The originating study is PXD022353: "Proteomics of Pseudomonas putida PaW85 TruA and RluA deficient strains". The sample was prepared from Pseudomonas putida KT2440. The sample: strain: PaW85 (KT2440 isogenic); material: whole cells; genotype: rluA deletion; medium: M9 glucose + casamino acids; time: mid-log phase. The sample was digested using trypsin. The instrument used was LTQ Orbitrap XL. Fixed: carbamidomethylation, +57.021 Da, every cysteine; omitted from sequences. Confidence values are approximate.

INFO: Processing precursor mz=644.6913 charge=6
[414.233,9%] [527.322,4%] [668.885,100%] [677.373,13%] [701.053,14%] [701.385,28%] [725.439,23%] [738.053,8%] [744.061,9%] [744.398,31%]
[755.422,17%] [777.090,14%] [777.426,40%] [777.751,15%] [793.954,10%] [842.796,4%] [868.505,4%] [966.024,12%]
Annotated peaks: {"y12++": 668.885, "y13++ +L": 725.439, "y14++ +H": 793.954, "y17++ +SEQ": 966.024, "y18+++ +V": 677.373, "y19+++ +A": 701.053, "y20+++ +E": 744.061, "y21+++ +V": 777.090, "b4": 414.233, "b5 +L": 527.322, "b7 +LD": 755.422, "b8 +I": 868.505, "y19+++ M+1": 701.385}
Best match: ATQLLLDIVGGEAGPVVEAVSEQHLPQVAPVTLRAER
Confidence in the match: 90%
Formula: C170H284N48O54; Precursor mass error: +2.3 ppm; Matched intensity: 73%; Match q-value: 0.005; From protein: Phenylalanine--tRNA ligase beta subunit (pheT, Q88K22); Location: 376-412; Taxon: Pseudomonas putida; Residues whose order the peaks leave open: A1-L4, L6-D7, V9-V16, S21-Q23, P26-R37